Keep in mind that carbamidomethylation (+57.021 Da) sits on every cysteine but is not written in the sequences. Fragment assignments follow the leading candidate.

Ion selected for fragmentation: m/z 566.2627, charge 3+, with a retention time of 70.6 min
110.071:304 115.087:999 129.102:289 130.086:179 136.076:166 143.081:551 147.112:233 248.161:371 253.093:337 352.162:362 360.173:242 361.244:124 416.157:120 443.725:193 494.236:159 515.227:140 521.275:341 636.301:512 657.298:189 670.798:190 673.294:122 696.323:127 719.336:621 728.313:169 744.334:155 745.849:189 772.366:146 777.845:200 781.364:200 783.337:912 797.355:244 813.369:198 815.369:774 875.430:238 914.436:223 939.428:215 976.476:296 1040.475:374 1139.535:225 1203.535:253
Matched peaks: 147.11 y1 | 248.16 y2 | 361.24 y3 | 521.28 y4 | 636.30 y5 | 783.34 y6 | 939.43 y8 | 1040.48 y9 | 1203.54 y10 | 670.80 y11(2+) | 728.31 y12(2+) | 777.85 y13(2+) | 813.37 y14(2+) | 143.08 b2 | 494.24 b5 | 657.30 b6 | 815.37 b8 | 914.44 b9 | 129.10 y1-H2O | 130.09 y1-NH3 | 719.34 y6-CH4SO | 875.43 y8-CH4SO | 976.48 y9-CH4SO | 1139.54 y10-CH4SO | 745.85 y13-CH4SO(2+) | 781.36 y14-CH4SO(2+) | 797.36 b8-H2O | 115.09 a2 | 253.09 int DH | 352.16 int VDH | 416.16 int DHY | 515.23 int VDHY | 110.07 H immonium | 136.08 Y immonium
Best match: AAVDHYTGVM[Oxidation]DCLTK
How sure: near certain, 99%
Formula: C71H113N19O25S2
Calculated monoisotopic mass: 1695.7596 Da
Mass error: +3.9 ppm
Intensity explained: 92%
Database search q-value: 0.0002
Measured neutral mass: 1695.766 Da

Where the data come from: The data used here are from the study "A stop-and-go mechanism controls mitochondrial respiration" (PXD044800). The sample material stems from Saccharomyces cerevisiae. Sample conditions: material: mitochondria. The proteins had been digested by trypsin. Acquisition instrument: Orbitrap Exploris 480.